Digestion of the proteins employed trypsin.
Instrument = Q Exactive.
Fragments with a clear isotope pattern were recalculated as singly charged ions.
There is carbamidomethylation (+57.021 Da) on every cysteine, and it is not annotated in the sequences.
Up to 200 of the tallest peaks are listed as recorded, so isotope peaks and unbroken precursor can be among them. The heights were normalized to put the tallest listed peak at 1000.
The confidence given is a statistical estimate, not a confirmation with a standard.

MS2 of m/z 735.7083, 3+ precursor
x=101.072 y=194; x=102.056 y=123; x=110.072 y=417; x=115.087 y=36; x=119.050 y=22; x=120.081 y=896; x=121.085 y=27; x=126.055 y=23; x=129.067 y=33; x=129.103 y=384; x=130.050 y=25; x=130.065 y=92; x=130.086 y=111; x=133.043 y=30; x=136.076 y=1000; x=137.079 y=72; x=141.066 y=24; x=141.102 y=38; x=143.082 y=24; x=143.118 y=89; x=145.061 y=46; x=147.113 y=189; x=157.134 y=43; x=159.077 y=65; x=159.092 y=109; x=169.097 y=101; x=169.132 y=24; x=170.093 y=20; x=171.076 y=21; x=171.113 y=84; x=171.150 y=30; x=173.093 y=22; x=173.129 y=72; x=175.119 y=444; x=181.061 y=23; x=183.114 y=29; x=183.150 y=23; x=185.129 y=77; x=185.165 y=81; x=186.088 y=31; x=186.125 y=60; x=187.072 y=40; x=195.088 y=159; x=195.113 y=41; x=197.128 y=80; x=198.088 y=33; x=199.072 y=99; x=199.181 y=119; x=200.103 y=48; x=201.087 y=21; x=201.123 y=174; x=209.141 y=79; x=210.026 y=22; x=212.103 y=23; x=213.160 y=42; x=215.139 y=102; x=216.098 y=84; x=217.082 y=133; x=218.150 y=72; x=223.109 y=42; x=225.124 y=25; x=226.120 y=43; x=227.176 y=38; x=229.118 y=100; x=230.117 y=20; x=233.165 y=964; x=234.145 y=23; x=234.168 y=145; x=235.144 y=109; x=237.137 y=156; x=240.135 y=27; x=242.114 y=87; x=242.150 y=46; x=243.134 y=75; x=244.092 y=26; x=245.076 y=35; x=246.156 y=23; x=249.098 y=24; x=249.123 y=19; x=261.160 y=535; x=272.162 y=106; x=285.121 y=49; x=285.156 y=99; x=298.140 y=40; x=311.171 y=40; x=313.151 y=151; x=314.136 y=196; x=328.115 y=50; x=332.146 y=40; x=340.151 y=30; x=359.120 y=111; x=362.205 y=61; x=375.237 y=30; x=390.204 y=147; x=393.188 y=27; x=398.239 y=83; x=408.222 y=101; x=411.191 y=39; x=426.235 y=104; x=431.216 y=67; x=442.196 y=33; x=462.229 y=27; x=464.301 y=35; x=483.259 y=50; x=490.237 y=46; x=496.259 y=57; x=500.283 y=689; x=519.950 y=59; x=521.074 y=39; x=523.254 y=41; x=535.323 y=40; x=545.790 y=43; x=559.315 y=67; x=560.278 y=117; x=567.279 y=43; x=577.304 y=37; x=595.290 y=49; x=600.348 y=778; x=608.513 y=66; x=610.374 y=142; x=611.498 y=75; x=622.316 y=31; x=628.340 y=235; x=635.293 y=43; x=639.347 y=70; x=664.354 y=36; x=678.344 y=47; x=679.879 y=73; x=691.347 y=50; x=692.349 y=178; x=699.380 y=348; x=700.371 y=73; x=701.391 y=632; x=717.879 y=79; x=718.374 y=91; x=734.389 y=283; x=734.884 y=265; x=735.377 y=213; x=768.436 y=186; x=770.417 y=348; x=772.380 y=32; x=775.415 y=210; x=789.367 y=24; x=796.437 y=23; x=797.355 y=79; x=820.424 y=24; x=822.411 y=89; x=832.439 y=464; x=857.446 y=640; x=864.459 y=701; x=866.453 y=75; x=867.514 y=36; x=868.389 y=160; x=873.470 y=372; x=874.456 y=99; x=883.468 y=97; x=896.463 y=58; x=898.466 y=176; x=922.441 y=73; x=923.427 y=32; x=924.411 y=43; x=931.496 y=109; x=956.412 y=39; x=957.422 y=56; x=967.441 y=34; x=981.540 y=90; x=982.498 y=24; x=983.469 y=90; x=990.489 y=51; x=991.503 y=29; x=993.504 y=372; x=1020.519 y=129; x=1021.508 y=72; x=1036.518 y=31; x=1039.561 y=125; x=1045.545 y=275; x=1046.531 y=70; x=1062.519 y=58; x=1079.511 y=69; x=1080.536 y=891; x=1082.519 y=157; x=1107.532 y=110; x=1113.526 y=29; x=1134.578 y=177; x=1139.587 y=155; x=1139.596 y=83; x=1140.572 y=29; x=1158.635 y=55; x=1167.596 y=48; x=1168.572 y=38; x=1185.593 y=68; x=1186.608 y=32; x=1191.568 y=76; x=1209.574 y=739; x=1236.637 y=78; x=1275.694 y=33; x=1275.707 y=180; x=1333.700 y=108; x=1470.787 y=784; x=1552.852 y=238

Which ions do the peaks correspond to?
175.119 -> y1 +R, 500.283 -> y4 +PVE, 628.340 -> y5 +Q, 699.380 -> y6 +A, 770.417 -> y7 +A, 857.446 -> y8 +S, 1020.519 -> y9 +Y, 1107.532 -> y10 +S, 1046.531 -> y18²⁺, 227.176 -> b2 +LL, 883.468 -> b7, 1185.593 -> b10 +SQS, 483.259 -> y4-NH3, 866.453 -> b7-NH3, 1167.596 -> b10-H2O, 1168.572 -> b10-NH3, 199.181 -> a2, 101.072 -> immonium Q, 102.056 -> immonium E, 110.072 -> immonium H, 120.081 -> immonium F, 136.076 -> immonium Y, 121.085 -> immonium F 13C, 137.079 -> immonium Y 13C

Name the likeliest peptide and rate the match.
LLQHPFFSQSYSAAQPVER (prob. 99%)

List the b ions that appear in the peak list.
b2, b7 and b10.

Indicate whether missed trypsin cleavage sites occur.
Missed sites: 0.